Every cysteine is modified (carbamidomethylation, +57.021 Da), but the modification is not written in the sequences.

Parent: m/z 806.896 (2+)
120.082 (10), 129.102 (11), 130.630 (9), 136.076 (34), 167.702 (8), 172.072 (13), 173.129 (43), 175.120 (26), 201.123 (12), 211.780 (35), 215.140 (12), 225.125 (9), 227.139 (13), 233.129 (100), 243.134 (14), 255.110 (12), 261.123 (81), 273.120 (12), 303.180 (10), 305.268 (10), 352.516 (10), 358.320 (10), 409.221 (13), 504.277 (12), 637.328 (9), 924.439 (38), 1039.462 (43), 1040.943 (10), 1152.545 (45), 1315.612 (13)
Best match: SLPYIDGTELDYAR
Probability: 0.99
Elemental formula: C72H109N17O25
Bonds covered: 8 of 13
Source protein: Iron-binding protein IscA (iscA, Q0KCH0)
Residues: 67-80
Observed mass: 1611.777 Da
Explained peaks: y1 = 175.12; y3 = 409.22; y5 = 637.33; y8 = 924.44; y9 = 1039.46; y10 = 1152.55; y11 = 1315.61; b2 = 201.12; a2 = 173.13; internal EL-CO = 215.14; internal EL-H2O = 225.13; internal PY-CO = 233.13; internal EL = 243.13; internal PY = 261.12; imm Y = 136.08

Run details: This one is from Cupriavidus necator H16. Sample details: strain: Re2058/pCB113 (derived from H16); material: promoter pull-down eluate from crude protein extract; medium: mineral salts medium with canola oil and urea; treatment: promoter DNA pull-down. The enzyme used for digestion was trypsin. Instrument for these spectra: Q Exactive HF. Fragments with a clear isotope pattern were recalculated as singly charged ions.